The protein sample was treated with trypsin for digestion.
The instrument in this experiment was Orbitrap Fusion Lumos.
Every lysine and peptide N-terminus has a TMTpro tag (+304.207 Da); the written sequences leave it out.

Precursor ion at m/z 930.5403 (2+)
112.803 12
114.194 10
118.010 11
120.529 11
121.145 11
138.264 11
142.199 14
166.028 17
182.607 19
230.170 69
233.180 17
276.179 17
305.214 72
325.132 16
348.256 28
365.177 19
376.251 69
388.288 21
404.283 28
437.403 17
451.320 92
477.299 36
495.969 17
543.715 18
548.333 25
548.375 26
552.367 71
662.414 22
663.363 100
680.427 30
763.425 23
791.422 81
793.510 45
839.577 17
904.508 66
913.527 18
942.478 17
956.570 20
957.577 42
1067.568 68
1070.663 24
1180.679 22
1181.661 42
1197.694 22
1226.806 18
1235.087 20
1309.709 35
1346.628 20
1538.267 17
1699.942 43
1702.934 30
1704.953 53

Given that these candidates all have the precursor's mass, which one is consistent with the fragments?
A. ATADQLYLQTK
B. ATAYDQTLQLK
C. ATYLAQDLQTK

Result: A, ATADQLYLQTK. b and y ions with a match: 12 for A, 4 for B and 7 for C.

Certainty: very strong
Ion assignments:
663.363  b4
451.320  y1
791.422  b5
305.214  whole tag
552.367  y2
376.251  b1
1067.568  b7
904.508  b6
793.510  y4
477.299  b2
680.427  y3
348.256  a1
548.333  b3
763.425  a5
1180.679  y7-17
662.414  y3-18
956.570  y5